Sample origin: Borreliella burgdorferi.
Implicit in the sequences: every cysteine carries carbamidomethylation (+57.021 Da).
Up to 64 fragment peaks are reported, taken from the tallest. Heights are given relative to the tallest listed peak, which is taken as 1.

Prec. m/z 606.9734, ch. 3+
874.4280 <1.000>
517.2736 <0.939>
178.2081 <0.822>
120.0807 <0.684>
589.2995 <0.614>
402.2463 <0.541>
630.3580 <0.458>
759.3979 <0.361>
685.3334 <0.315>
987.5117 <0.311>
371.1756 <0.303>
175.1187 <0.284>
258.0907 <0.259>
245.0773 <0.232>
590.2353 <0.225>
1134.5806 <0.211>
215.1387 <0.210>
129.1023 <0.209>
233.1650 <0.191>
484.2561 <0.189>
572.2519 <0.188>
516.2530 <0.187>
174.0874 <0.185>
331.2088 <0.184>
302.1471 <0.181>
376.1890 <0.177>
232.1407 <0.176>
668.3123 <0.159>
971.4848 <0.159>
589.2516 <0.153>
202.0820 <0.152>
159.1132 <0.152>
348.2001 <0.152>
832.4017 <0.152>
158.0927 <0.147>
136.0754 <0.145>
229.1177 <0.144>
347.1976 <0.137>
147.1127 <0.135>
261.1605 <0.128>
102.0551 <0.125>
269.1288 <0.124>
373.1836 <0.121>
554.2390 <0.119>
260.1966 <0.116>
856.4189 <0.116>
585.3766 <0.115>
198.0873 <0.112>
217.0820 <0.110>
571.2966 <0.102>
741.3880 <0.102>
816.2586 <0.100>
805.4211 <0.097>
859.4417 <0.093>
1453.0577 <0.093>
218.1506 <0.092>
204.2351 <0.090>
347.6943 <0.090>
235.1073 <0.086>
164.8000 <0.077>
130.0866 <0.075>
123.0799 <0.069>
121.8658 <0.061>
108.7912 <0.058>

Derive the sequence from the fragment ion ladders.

Precursor at m/z 606.9734 and 3+, hence neutral mass 1817.898 Da.

The y ladder begins at 19.018 (water plus a proton) and is read from the C-terminus:
y1 175.1187: +156.1009 = R
y2 232.1407: +57.0220 = G
y3 331.2088: +99.0681 = V
y4 402.2463: +71.0375 = A
y5 517.2736: +115.0273 = D
y6 630.3580: +113.0844 = L/I
y7 759.3979: +129.0399 = E
y8 874.4280: +115.0301 = D
y9 987.5117: +113.0837 = L/I
y10 1134.5806: +147.0689 = F
Spacing between the final y ion and MH+: 684.33 = a gap, left open

Beginning at a proton (1.007), read the b ions from the N-terminus:
b2 202.0820: +201.0747 = a mass that would fit N + S
b? 572.2519: +370.1699 = a gap, left open
b? 685.3334: +113.0815 = L/I
b? 832.4017: +147.0683 = F

Result: [201.0747 Da][370.1699 Da]LFLDELDAVGR, incomplete where a mass is shown. Read L as L or I.

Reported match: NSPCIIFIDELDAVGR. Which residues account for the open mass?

201.0747: NS, 201.075 by calculation
370.1699: PC[Carbamidomethyl]I, 370.167 by calculation
Whole peptide: calculated 1817.898 Da, measured 1817.898.

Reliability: secure, 99%
Assignments: 175.1187 y_1 +R | 232.1407 y_2 +G | 331.2088 y_3 +V | 402.2463 y_4 +A | 517.2736 y_5 +D | 630.3580 y_6 +L | 759.3979 y_7 +E | 874.4280 y_8 +D | 987.5117 y_9 +I | 1134.5806 y_10 +F | 202.0820 b_2 +NS | 572.2519 b_5 +PCI | 685.3334 b_6 +I | 832.4017 b_7 +F | 158.0927 y_1-NH3 | 741.3880 y_7-H2O | 856.4189 y_8-H2O | 554.2390 b_5-H2O | 668.3123 b_6-NH3 | 174.0874 a_2 | 217.0820 internal-DE-CO | 229.1177 internal-ID | 233.1650 internal-IF-CO | 245.0773 internal-DE | 258.0907 internal-PC | 261.1605 internal-IF | 371.1756 internal-PCI | 376.1890 internal-FID | 484.2561 internal-PCII | 102.0551 immonium E | 120.0807 immonium F